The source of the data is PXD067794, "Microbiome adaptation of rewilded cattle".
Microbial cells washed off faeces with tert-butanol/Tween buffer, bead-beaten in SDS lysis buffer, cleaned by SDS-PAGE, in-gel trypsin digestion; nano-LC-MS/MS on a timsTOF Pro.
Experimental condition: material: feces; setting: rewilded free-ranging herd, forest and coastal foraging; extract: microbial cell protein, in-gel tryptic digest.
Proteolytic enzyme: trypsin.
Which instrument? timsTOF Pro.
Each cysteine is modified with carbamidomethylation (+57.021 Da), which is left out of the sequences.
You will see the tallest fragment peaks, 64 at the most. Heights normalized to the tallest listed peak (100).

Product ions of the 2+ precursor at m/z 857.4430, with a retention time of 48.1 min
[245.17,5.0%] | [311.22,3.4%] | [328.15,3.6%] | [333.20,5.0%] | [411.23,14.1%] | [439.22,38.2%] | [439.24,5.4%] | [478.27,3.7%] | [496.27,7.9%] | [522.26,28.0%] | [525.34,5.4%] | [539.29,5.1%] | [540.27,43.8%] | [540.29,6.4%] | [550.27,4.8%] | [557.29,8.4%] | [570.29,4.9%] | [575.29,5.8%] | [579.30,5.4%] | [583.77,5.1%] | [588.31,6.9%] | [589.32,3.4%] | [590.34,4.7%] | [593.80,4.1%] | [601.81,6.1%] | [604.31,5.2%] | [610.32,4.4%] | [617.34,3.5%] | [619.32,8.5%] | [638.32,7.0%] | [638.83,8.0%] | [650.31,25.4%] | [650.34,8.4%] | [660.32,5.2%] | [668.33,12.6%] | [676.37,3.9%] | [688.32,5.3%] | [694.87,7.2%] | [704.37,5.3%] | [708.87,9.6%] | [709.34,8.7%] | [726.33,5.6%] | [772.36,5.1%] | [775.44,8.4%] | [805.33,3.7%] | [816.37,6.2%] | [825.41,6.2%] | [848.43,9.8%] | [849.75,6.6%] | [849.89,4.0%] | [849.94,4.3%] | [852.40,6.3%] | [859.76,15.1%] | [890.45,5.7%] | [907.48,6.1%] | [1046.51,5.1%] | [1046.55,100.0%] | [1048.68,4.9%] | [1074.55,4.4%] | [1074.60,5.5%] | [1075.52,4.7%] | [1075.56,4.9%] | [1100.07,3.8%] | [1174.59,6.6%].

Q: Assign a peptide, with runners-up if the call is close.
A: (pyro)-QDVLTQPSSVSGSLGQK
Certainty: fairly confident

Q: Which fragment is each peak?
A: 589.32 (y6), 676.37 (y7 +S), 775.44 (y8 +V), 1046.55 (y11 +PSS), 1174.59 (y12 +Q), 638.32 (y13^2 +T), 694.87 (y14^2 +L), 439.22 (b4), 540.27 (b5 +T), 668.33 (b6 +Q), 852.40 (b8 +PS), 579.30 (y12-NH3^2), 522.26 (b5-H2O), 650.31 (b6-H2O), 411.23 (a4), 848.43 (p-H2O^2)